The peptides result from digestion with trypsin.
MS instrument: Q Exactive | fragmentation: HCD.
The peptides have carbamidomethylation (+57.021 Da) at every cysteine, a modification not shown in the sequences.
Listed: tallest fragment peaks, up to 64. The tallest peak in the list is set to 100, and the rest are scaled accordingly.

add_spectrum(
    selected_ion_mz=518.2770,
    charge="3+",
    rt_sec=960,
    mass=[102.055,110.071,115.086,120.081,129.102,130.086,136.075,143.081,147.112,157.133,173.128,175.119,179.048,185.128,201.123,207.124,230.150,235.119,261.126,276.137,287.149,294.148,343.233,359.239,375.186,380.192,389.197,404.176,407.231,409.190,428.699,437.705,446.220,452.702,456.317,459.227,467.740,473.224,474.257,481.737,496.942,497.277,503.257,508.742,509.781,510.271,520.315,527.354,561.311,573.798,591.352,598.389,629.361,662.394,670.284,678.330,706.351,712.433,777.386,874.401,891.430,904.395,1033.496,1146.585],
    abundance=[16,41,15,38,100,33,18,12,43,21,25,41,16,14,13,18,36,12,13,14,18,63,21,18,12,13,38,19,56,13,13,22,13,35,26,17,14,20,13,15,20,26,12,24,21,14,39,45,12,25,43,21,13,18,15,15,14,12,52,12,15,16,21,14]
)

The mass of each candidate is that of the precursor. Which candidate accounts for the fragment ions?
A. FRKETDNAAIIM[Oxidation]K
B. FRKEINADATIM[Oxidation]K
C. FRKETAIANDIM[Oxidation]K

Candidate A, FRKETDNAAIIM[Oxidation]K.

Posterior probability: 0.99
Peak assignments: [(102.055, "immonium E"), (115.086, "internal-AA-CO"), (120.081, "immonium F"), (129.102, "y1-H2O"), (130.086, "y1-NH3"), (143.081, "internal-AA"), (147.112, "y1"), (157.133, "internal-AI-CO"), (185.128, "internal-AI"), (230.150, "y2-CH4SO"), (261.126, "internal-IM[Oxidation]"), (276.137, "y2-H2O"), (287.149, "b2-NH3"), (294.148, "y2"), (343.233, "y3-CH4SO"), (380.192, "b6-H2O++"), (389.197, "b6++"), (407.231, "y3"), (437.705, "b7-NH3++"), (446.220, "b7++"), (456.317, "y4-CH4SO"), (473.224, "b8-NH3++"), (481.737, "b8++"), (496.942, "precursor-CH4SO+++"), (497.277, "precursor-CH4SO+++ isotope"), (508.742, "b9-NH3++"), (520.315, "y4"), (527.354, "y5-CH4SO"), (561.311, "b4"), (573.798, "b10++"), (591.352, "y5"), (598.389, "y6-CH4SO"), (662.394, "y6"), (712.433, "y7-CH4SO"), (777.386, "b6"), (874.401, "b7-NH3"), (891.430, "b7"), (1033.496, "b9"), (1146.585, "b10")]